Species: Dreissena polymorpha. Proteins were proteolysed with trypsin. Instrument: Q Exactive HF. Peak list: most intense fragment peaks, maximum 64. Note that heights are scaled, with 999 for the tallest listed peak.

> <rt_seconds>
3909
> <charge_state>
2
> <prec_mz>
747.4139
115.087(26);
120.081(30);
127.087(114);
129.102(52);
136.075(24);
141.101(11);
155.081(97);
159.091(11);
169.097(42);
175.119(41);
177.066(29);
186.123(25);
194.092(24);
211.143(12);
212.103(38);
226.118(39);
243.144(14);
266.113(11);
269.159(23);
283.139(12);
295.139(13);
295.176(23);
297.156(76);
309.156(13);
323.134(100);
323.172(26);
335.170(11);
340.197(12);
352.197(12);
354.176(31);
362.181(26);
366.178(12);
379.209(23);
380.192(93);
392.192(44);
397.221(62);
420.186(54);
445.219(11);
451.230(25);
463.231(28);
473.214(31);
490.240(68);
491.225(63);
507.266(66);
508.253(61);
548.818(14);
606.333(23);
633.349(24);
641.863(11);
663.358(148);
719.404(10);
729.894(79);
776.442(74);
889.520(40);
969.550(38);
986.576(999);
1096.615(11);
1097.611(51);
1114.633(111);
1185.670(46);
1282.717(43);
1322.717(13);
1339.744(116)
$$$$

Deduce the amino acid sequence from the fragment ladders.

Precursor: m/z 747.4139; charge: 2+; neutral mass: 1492.813 Da.

y series from the C-terminal end, starting value H2O + H+ (19.018):
y1 175.119: +156.101 = R
y(n) 507.266: +332.147 = an unassigned stretch
y(n) 606.333: +99.067 = V
y(n) 663.358: +57.025 = G
y(n) 776.442: +113.084 = L/I
y(n) 889.520: +113.078 = L/I
y(n) 986.576: +97.056 = P
y(n) 1114.633: +128.057 = Q
y(n) 1185.670: +71.037 = A
y(n) 1282.717: +97.047 = P
y(n) 1339.744: +57.027 = G
Remainder from the last y ion to MH+: 154.08 = a gap that may be G + P (this step gives no order)

b ladder (N-terminus first), start = proton (1.007):
b2 155.081: +154.074 = a gap that may be G + P (this step gives no order)
b3 212.103: +57.022 = G
b4 309.156: +97.053 = P
b5 380.192: +71.036 = A
b6 508.253: +128.061 = Q

So far the sequence reads {154.074}GPAQPLLGV{332.147}R, with masses in place of the unread parts. Any L could be I.

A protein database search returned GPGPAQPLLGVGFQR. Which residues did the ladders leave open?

154.074 = GP (calculated 154.074)
332.147 = GFQ (calculated 332.148)
Calculated mass 1492.815 Da; observed 1492.813 Da.

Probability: 99%
Peak assignments: 986.576 -> y9+, 663.358 -> y6+, 1339.744 -> y13+, 127.087 -> a2+, 1114.633 -> y10+, 155.081 -> b2+, 380.192 -> b5+, 297.156 -> internal-PAQ, 776.442 -> y7+, 490.240 -> b6-H2O+, 507.266 -> y4+, 491.225 -> b6-NH3+, 508.253 -> b6+, 1097.611 -> y10-NH3+, 1185.670 -> y11+, 1282.717 -> y12+, 169.097 -> internal-PA, 175.119 -> y1+, 889.520 -> y8+, 226.118 -> internal-QP, 969.550 -> b11-H2O+, 212.103 -> b3+, 354.176 -> internal-GPAQ, 120.081 -> immonium F, 362.181 -> b5-H2O+, 323.172 -> internal-PGPA, 451.230 -> internal-PGPAQ, 194.092 -> b3-H2O+, 633.349 -> y12-NH3++, 606.333 -> y5+, 1322.717 -> y13-NH3+, 309.156 -> b4+, 211.143 -> internal-PL, 352.197 -> a5+, 641.863 -> y12++, 141.101 -> internal-PA-CO